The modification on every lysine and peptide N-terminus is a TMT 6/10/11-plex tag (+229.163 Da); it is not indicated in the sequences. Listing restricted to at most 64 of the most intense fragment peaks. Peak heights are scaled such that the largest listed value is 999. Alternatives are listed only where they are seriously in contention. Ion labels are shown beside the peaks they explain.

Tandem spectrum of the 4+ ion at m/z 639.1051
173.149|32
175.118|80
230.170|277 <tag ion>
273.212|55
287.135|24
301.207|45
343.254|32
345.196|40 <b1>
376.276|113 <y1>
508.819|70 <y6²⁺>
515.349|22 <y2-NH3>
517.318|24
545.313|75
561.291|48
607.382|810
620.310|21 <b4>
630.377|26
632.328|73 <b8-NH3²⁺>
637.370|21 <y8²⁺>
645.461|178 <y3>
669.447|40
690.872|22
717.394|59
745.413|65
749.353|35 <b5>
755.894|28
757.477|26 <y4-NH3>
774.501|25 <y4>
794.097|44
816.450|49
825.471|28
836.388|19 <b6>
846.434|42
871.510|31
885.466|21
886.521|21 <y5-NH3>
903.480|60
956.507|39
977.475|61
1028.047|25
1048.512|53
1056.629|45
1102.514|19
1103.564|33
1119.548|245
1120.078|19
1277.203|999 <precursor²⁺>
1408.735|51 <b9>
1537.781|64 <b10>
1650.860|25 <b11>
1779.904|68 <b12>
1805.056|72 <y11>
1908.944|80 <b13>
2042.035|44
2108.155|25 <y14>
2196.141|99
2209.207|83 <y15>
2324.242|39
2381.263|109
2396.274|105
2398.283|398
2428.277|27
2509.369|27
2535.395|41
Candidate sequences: {"DTSSESSKQELEELRK": "very high, 99%"}
Mods: only the fixed ones
Molecular formula: C99[13C]12H188N25[15N]3O39
Calculated monoisotopic mass: 2552.3902 Da
Error: +0.4 ppm
Bond coverage: 12 of 15
Protein match: Ataxin 3 (TRIP11, A0A8C0SU42)
Taxon: Canis lupus
Precursor neutral mass: 2552.391 Da

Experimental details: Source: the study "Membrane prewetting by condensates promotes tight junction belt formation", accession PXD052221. Biological source: Canis lupus familiaris. APEX2 biotin-phenol labelling, SP3 digestion with trypsin, TMT10plex labelling, high-pH fractionation into 6 fractions, nanoLC on Orbitrap Fusion Lumos, data-dependent acquisition. Digestion protease: trypsin. Mass spectrometer used: Orbitrap Fusion Lumos.